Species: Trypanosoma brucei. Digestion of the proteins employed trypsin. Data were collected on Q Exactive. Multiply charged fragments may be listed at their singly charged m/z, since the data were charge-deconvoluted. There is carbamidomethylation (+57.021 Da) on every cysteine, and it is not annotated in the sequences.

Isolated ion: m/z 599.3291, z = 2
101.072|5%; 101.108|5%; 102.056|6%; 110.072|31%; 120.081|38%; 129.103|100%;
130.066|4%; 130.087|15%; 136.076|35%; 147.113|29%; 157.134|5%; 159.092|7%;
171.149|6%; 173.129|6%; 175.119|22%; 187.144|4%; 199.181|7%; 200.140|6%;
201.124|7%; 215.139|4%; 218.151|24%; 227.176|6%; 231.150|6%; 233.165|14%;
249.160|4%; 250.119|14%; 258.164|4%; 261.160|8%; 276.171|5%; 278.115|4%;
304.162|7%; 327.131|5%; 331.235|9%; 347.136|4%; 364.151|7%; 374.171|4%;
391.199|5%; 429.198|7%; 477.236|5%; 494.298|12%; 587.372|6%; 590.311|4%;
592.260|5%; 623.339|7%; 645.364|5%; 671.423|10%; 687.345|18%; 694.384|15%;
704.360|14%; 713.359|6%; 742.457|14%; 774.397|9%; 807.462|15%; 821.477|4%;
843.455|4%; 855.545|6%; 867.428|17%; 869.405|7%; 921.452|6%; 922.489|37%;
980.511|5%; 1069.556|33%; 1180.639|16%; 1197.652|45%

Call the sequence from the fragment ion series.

The neutral mass of the precursor (m/z 599.3291, 2+) is 1196.644 Da.

y ions in order from the C-terminus, measured from water plus a proton (19.018):
y1 147.113: +128.095 = K
y2 218.151: +71.038 = A
y3 331.235: +113.084 = L/I
y4 494.298: +163.063 = Y
y5 623.339: +129.041 = E
y6 694.384: +71.045 = A
y7 807.462: +113.078 = L/I
y8 922.489: +115.027 = D
y9 1069.556: +147.067 = F
End of the y ladder to MH+: 128.09 = K

b series, read from the N-terminus, starting from a proton (1.007):
b2 276.171: +275.164 = a gap consistent with F + K
b3 391.199: +115.028 = D
b ion 704.360: +313.161 = an unresolved gap
b ion 867.428: +163.068 = Y
b ion 980.511: +113.083 = L/I
Gap between the last b ion and the whole peptide (MH+, less water): 199.13 = a gap consistent with A + K

Peptide match KFDLAEYLAK; calc. mass 1196.644 Da. Caveat: nothing in these steps tells L from I.

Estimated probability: 99%
Fragment ions: y1-H2O 129.10 | precursor 1197.65 | immonium F 120.08 | y8 922.49 | immonium Y 136.08 | y9 1069.56 | y1 147.11 | y2 218.15 | b7 867.43 | y7 807.46 | y1-NH3 130.09 | y6 694.38 | b6 704.36 | y4 494.30 | y3 331.24 | int AEY 364.15 | int DLAE 429.20 | y5 623.34 | y2-NH3 201.12 | y2-H2O 200.14 | immonium E 102.06 | a1 101.11 | int LAEY 477.24 | b2 276.17 | b3 391.20 | b8 980.51 | b2-H2O 258.16 | b3-NH3 374.17